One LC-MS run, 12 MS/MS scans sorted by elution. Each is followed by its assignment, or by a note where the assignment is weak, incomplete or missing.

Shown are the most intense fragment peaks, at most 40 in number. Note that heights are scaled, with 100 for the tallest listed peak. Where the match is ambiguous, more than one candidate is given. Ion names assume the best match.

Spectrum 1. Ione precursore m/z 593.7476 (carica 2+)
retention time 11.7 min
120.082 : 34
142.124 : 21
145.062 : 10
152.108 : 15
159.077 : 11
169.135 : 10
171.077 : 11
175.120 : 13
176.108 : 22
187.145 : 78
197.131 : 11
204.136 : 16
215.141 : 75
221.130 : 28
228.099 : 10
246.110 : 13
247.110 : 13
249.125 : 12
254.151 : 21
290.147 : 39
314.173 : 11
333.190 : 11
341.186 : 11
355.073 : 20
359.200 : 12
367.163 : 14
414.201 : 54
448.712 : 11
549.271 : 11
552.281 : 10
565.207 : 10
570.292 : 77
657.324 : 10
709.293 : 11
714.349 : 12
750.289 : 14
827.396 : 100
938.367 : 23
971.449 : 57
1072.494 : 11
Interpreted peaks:
m/z 175.120: y1 +R
m/z 290.147: y2 +D
m/z 565.207: y4 +C[+57.0215]N[+0.9840]
m/z 750.289: y6 +GQ
m/z 938.367: y8 +ST
m/z 249.125: b2 +FT
m/z 221.130: a2
m/z 120.082: imm(F)
Proposed peptide: FTSTGQC[+57.0215]N[+0.9840]DR
Estimated probability: 85%
PTMs: carbamidomethylation on C7 and deamidation on N8

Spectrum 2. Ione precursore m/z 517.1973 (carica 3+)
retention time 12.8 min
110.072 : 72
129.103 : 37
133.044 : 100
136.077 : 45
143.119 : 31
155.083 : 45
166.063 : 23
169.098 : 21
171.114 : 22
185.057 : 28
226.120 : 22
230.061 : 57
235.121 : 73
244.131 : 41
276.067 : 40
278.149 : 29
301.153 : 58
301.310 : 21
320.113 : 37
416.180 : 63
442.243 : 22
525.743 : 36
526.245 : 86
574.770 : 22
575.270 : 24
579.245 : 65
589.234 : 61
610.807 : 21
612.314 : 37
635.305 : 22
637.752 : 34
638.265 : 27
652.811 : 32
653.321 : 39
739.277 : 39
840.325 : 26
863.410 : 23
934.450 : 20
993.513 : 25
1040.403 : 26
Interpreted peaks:
m/z 301.153: y3 +D[-18.0106]GK
m/z 416.180: y4 +D
m/z 579.245: y5 +Y
m/z 739.277: y6 +C[+57.0215]
m/z 840.325: y7 +T
m/z 1040.403: y9 +EA
m/z 589.234: y10++ +H
m/z 276.067: b2 +C[+57.0215]D
m/z 320.113: b5++ +PHE
m/z 129.103: y1-H2O
m/z 133.044: a1
m/z 235.121: PH internal
m/z 110.072: imm(H)
m/z 136.077: imm(Y)
Proposed peptide: C[+57.0215]DPHEATC[+57.0215]YDD[-18.0106]GK
Estimated probability: 80%

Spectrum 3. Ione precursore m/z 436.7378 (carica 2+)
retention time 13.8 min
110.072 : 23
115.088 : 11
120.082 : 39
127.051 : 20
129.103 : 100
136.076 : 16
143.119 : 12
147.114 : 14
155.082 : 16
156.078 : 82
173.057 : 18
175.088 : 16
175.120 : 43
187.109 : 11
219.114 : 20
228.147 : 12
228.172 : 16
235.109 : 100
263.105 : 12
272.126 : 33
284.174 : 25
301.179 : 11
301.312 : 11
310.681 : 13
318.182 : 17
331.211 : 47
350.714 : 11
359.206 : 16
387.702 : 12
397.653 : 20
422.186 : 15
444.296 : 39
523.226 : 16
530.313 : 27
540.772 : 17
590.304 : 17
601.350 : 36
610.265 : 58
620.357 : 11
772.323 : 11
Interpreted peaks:
m/z 156.078: y1 +H
m/z 284.174: y2 +K
m/z 530.313: y4 +FV
m/z 601.350: y5 +A
m/z 301.179: y5++
m/z 350.714: y6++ +V
m/z 173.057: b2 +GD
m/z 272.126: b3 +V
m/z 359.206: b7++
m/z 318.182: VAF internal
m/z 110.072: imm(H)
m/z 120.082: imm(F)
Proposed peptide: GDVAFVKH
Estimated probability: 98%
PTMs: none

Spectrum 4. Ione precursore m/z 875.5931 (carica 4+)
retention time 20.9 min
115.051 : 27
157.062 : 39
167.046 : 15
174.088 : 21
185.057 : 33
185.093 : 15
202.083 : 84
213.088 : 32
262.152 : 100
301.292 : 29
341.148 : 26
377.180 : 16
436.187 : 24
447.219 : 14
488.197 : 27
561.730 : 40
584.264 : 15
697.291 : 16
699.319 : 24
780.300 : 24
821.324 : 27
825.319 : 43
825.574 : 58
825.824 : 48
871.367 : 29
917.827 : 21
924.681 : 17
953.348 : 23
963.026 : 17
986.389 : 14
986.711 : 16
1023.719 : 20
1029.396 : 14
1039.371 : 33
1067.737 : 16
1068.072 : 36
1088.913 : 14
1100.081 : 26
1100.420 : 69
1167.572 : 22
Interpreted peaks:
m/z 262.152: y2 +SR
m/z 377.180: y3 +D
m/z 699.319: y6 +GHQ
m/z 871.367: y8 +GD
m/z 436.187: y8++
m/z 986.389: y9 +D
m/z 780.300: y14++
m/z 917.827: y16++ +C[+57.0215]D
m/z 953.348: y17++ +A
m/z 1039.371: y19++ +GD
m/z 1088.913: y20++ +V
m/z 1067.737: y29+++
m/z 1100.081: y30+++ +P
m/z 825.319: y30++++
m/z 202.083: b2 +SN
m/z 185.057: b2-NH3
m/z 174.088: a2
m/z 825.574: y30++++ isotope
m/z 825.824: y30++++ 2nd isotope
m/z 1068.072: y29+++ isotope
m/z 1100.420: y30+++ isotope
Proposed peptide: SNPD[-18.0106]QADVDHDFVGDAC[+57.0215]DSDQDQDGDGHQDSR
Estimated probability: 10%
Runners-up: SNPDQAD[-18.0106]VDHDFVGDAC[+57.0215]DSDQDQDGDGHQDSR 10%; SNPDQADVD[-18.0106]HDFVGDAC[+57.0215]DSDQDQDGDGHQDSR 10%; SNPDQADVDHD[-18.0106]FVGDAC[+57.0215]DSDQDQDGDGHQDSR 10%
These differ only in where the modification sits.

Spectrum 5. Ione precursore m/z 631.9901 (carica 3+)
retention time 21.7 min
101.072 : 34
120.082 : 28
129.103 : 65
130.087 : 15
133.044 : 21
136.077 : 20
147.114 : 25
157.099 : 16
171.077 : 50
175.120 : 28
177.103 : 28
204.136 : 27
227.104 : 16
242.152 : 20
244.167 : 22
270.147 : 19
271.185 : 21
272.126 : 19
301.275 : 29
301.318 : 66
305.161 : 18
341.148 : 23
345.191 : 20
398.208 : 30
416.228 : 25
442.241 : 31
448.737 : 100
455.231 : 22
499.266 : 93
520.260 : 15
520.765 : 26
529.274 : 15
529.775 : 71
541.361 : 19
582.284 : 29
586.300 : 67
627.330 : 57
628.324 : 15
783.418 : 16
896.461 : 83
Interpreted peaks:
m/z 175.120: y1 +R
m/z 345.191: y3 +P[+15.9949]G
m/z 442.241: y4 +P
m/z 499.266: y5 +G
m/z 627.330: y6 +Q
m/z 783.418: y8 +GV
m/z 896.461: y9 +P[+15.9949]
m/z 448.737: y9++
m/z 157.099: b2 +GV
m/z 129.103: a2
m/z 270.147: P[+15.9949]GV internal
m/z 398.208: P[+15.9949]GVQ internal
m/z 455.231: P[+15.9949]GVQG internal
m/z 101.072: imm(Q)
Proposed peptide: GVQGEQGATGLP[+15.9949]GVQGPP[+15.9949]GR
Estimated probability: 40%

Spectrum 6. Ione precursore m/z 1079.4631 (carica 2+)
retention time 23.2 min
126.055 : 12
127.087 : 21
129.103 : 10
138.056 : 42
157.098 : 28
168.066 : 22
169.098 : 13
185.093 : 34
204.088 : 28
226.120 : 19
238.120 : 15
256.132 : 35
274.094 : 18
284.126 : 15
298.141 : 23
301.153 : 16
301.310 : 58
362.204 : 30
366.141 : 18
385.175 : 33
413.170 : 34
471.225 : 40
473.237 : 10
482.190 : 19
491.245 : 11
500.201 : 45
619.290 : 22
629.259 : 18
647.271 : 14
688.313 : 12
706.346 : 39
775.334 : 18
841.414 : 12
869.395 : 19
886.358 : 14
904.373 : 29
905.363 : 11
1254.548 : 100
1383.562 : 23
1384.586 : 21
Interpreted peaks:
m/z 362.204: y3 +SQK
m/z 491.245: y4 +E
m/z 706.346: y6 +SQ
m/z 869.395: y7 +Y
m/z 1254.548: y10 +PC[+57.0215]Q
m/z 185.093: b2 +SP
m/z 256.132: b3 +A
m/z 385.175: b4 +E
m/z 500.201: b5 +D
m/z 647.271: b6 +F
m/z 775.334: b7 +Q
m/z 904.373: b8 +E
m/z 129.103: y1-H2O
m/z 473.237: y4-H2O
m/z 238.120: b3-H2O
m/z 482.190: b5-H2O
m/z 629.259: b6-H2O
m/z 886.358: b8-H2O
m/z 157.098: a2
m/z 169.098: PA internal
m/z 298.141: PAE internal
m/z 413.170: PAED internal
Proposed peptide: SPAEDFQEPC[+57.0215]QYSQESQK
Estimated probability: 99%
PTMs: carbamidomethylation on C10

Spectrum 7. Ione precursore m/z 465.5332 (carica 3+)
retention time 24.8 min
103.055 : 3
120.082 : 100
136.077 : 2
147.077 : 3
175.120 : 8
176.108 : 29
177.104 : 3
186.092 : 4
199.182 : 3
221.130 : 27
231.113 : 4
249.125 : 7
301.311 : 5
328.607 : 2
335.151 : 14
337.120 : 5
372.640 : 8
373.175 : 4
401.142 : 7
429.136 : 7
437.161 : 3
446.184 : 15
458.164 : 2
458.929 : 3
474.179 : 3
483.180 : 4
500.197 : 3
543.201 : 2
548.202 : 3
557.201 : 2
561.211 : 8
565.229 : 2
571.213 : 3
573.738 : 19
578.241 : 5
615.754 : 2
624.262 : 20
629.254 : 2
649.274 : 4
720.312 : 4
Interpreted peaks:
m/z 175.120: y1 +R
m/z 335.151: y2 +C[+57.0215]
m/z 578.241: y4 +NE
m/z 649.274: y5 +A
m/z 720.312: y6 +A
m/z 573.738: y9++ +FQE[+21.9819]
m/z 624.262: y10++ +T
m/z 249.125: b2 +FT
m/z 446.184: y3-H2O
m/z 561.211: y4-NH3
m/z 565.229: y9-NH3++
m/z 615.754: y10-NH3++
m/z 231.113: b2-H2O
m/z 221.130: a2
m/z 120.082: imm(F)
Proposed peptide: FTFQEAANEC[+57.0215]R with a sodium ion in place of a proton (+21.982 Da); the site is not settled
Estimated probability: 90%

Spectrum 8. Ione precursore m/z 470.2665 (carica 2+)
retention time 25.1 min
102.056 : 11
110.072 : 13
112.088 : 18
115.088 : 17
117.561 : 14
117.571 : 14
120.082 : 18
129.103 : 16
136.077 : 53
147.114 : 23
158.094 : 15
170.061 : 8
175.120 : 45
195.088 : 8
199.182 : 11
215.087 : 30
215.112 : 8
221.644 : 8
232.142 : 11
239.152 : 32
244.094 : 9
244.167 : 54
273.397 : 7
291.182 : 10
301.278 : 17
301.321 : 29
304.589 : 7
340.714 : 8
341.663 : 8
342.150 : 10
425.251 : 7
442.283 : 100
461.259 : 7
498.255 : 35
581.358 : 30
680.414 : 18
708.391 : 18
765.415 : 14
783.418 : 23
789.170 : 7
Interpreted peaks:
m/z 175.120: y1 +R
m/z 232.142: y2 +G
m/z 442.283: y4 +PL
m/z 221.644: y4++
m/z 342.150: b3 +C[+39.9949]VV
m/z 498.255: b4 +R
m/z 708.391: b6 +PL
m/z 765.415: b7 +G
m/z 158.094: y1-NH3
m/z 215.112: y2-NH3
m/z 425.251: y4-NH3
m/z 581.358: y5-NH3
m/z 291.182: y5-NH3++
m/z 340.714: y6-NH3++
m/z 215.087: a2
m/z 461.259: prec-H2O++
m/z 112.088: imm(R-NH3)
Proposed peptide: C[+39.9949]VVRPLGR
Estimated probability: 60%

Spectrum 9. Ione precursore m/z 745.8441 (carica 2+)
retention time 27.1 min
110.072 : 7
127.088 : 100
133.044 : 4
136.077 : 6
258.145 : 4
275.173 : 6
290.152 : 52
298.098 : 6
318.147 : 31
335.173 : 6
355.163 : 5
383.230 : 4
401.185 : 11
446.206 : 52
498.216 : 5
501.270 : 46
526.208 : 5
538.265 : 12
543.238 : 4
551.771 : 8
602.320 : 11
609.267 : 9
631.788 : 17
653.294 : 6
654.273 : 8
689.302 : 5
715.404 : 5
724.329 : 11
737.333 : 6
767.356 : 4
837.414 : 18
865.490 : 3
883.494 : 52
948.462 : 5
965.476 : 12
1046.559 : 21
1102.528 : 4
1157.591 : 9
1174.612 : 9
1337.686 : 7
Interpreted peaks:
m/z 538.265: y4
m/z 653.294: y5 +D
m/z 724.329: y6 +A
m/z 837.414: y7 +L
m/z 965.476: y8 +Q
m/z 1102.528: y9 +H
m/z 551.771: y9++
m/z 631.788: y10++ +C[+57.0215]
m/z 689.302: y11++ +D
m/z 526.208: b4
m/z 654.273: b5 +Q
m/z 767.356: b6 +L
m/z 498.216: a4
m/z 737.333: prec-NH3++
m/z 110.072: imm(H)
m/z 133.044: imm(C(cam))
Proposed peptide: LDC[+57.0215]HQLADSFRE
Estimated probability: 99%
PTMs: carbamidomethylation on C3

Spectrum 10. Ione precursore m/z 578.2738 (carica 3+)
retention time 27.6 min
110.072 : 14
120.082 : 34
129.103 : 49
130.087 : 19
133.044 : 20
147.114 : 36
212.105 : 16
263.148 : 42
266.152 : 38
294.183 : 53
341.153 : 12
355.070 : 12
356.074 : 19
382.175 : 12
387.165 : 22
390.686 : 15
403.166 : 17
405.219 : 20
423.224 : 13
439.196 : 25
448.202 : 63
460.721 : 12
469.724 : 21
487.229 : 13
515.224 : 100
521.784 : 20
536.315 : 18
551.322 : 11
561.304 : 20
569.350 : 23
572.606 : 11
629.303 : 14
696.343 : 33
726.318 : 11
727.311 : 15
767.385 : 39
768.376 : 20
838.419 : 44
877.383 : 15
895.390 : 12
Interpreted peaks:
m/z 147.114: y1 +K
m/z 294.183: y2 +F
m/z 423.224: y3 +E
m/z 536.315: y4 +L
m/z 696.343: y5 +C[+57.0215]
m/z 767.385: y6 +A
m/z 838.419: y7 +A
m/z 387.165: b3 +DRD
m/z 515.224: b4 +Q
m/z 895.390: b8
m/z 448.202: b8++
m/z 129.103: y1-H2O
m/z 130.087: y1-NH3
m/z 405.219: y3-H2O
m/z 877.383: b8-H2O
m/z 439.196: b8-H2O++
m/z 487.229: a4
m/z 403.166: C[+57.0215]LE internal
m/z 120.082: imm(F)
m/z 133.044: imm(C(cam))
Proposed peptide: DRDQPN[-17.0265]VSAAC[+57.0215]LEFK
Estimated probability: 45%

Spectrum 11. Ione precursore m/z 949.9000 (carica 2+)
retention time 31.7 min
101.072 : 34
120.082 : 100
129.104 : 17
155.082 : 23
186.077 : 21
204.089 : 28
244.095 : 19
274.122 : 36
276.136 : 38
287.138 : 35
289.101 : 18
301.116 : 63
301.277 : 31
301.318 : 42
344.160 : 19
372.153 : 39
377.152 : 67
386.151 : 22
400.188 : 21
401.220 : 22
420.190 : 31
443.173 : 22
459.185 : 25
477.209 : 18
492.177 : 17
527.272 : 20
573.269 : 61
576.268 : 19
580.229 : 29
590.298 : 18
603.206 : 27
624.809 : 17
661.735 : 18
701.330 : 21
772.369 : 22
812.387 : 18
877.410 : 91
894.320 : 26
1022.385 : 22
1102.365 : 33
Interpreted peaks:
m/z 576.268: y6
m/z 877.410: y9 +PGF
m/z 420.190: b4
m/z 580.229: b5 +C[+57.0215]
m/z 894.320: b8 +GPC[+57.0215]
m/z 1022.385: b9 +Q
m/z 287.138: y3-H2O
m/z 459.185: y5-H2O
m/z 274.122: b3-H2O
m/z 301.116: GDQ internal
m/z 372.153: GDQA internal
m/z 386.151: PC[+57.0215]Q internal
m/z 400.188: VGDQ internal
m/z 401.220: PGFV internal
m/z 443.173: QC[+57.0215]GP internal
m/z 573.269: PGFVGD internal
m/z 101.072: imm(Q)
m/z 120.082: imm(F)
Proposed peptide: GSFQC[+57.0215]GPC[+57.0215]QPGFVGDQAS
Estimated probability: 90%
PTMs: carbamidomethylation on C5 and carbamidomethylation on C8

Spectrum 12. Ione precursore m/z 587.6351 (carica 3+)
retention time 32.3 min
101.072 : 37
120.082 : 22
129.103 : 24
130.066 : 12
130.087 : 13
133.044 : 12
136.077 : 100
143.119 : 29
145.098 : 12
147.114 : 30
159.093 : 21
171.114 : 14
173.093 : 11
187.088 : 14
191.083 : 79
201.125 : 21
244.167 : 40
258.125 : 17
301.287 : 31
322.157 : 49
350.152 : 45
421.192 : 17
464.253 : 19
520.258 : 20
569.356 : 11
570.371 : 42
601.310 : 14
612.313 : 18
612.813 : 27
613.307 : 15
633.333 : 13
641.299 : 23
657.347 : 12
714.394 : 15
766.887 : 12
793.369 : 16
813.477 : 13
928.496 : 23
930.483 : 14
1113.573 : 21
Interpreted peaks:
m/z 147.114: y1 +K
m/z 244.167: y2 +P
m/z 464.253: y4 +GY
m/z 601.310: y5 +H
m/z 714.394: y6 +L
m/z 928.496: y8 +N[+0.9840]V
m/z 1113.573: y10 +GQ
m/z 350.152: b2 +YW
m/z 421.192: b3 +A
m/z 520.258: b4 +V
m/z 129.103: y1-H2O
m/z 130.087: y1-NH3
m/z 612.813: y11-NH3++
m/z 322.157: a2
m/z 143.119: AV-CO internal
m/z 171.114: AV internal
m/z 258.125: WA internal
m/z 101.072: imm(Q)
m/z 136.077: imm(Y)
m/z 159.093: imm(W)
Proposed peptide: YWAVQGQN[+0.9840]VLHGYPK
Estimated probability: 95%
PTMs: deamidation on N8

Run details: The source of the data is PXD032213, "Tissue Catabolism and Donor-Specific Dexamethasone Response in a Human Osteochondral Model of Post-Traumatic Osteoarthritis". Organism(s): Homo sapiens. Recorded for this sample: material: explant culture medium; clinical group: normal (Collins grade 0-1); treatment: mechanical injury + TNF-alpha/IL-6/sIL-6R; dose: 60% strain impact; 25 ng/mL TNF-alpha + 50 ng/mL IL-6 + 250 ng/mL sIL-6R; time: pooled medium days 3-21; medium: low-glucose phenol red-free DMEM. The proteins had been digested by trypsin. Spectra were acquired by HCD fragmentation; the instrument was Q Exactive HF-X.